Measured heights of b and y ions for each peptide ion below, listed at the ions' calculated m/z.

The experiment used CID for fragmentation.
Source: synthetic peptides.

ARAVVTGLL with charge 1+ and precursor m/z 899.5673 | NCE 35
[299.183, 8] [b3]
[302.207, 1] [y3]
[398.251, 15] [b4]
[403.255, 5] [y4]
[497.319, 22] [b5]
[502.324, 5] [y5]
[598.367, 12] [b6]
[601.392, 1] [y6]
[655.389, 43] [b7]
[672.429, 2] [y7]
[768.473, 100] [b8]
[828.530, 8] [y8]

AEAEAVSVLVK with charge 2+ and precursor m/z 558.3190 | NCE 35
[201.087, 30] [b2]
[246.181, 6] [y2]
[272.124, 18] [b3]
[273.186, 1] [y5^2+]
[322.721, 1] [y6^2+]
[358.239, 1] [y7^2+]
[359.265, 11] [y3]
[401.167, 16] [b4]
[422.761, 1] [y8^2+]
[458.279, 33] [y9^2+]
[458.334, 33] [y4]
[472.204, 23] [b5]
[522.800, 4] [y10^2+]
[545.366, 56] [y5]
[571.272, 21] [b6]
[644.434, 52] [y6]
[658.304, 11] [b7]
[715.471, 55] [y7]
[757.373, 5] [b8]
[844.514, 33] [y8]
[870.457, 10] [b9]
[915.551, 100] [y9]
[969.525, 19] [b10]
[1044.594, 1] [y10]

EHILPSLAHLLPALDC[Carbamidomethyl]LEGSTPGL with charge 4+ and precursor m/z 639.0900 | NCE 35
[189.123, 1] [y2]
[247.142, 1] [b4^2+]
[267.109, 1] [b2]
[286.176, 4] [y3]
[333.519, 1] [b9^3+]
[339.184, 1] [b6^2+]
[371.213, 1] [b10^3+]
[380.193, 1] [b3]
[387.224, 2] [y4]
[408.908, 1] [b11^3+]
[431.245, 1] [b8^2+]
[441.259, 2] [b12^3+]
[464.938, 3] [b13^3+]
[474.256, 3] [y5]
[493.277, 3] [b4]
[499.775, 3] [b9^2+]
[502.633, 19] [b14^3+]
[531.277, 22] [y6]
[540.975, 23] [b15^3+]
[556.317, 4] [b10^2+]
[590.330, 4] [b5]
[612.859, 98] [b11^2+]
[632.013, 2] [b17^3+]
[660.320, 17] [y7]
[661.385, 10] [b12^2+]
[675.028, 51] [b18^3+]
[677.362, 1] [b6]
[694.035, 9] [b19^3+]
[696.904, 47] [b13^2+]
[723.045, 1] [b20^3+]
[753.446, 100] [b14^2+]
[756.728, 13] [b21^3+]
[773.404, 8] [y8]
[789.079, 2] [b22^3+]
[790.446, 3] [b7]
[808.086, 13] [b23^3+]
[808.770, 8] [y23^3+]
[810.959, 59] [b15^2+]
[861.483, 1] [b8]
[882.453, 7] [y17^2+]
[890.974, 86] [b16^2+]
[933.435, 3] [y9]
[938.995, 3] [y18^2+]
[947.516, 10] [b17^2+]
[998.542, 1] [b9]
[1040.548, 1] [b19^2+]
[1048.462, 3] [y10]
[1084.064, 1] [b20^2+]
[1087.580, 1] [y21^2+]
[1111.626, 1] [b10]
[1224.710, 4] [b11]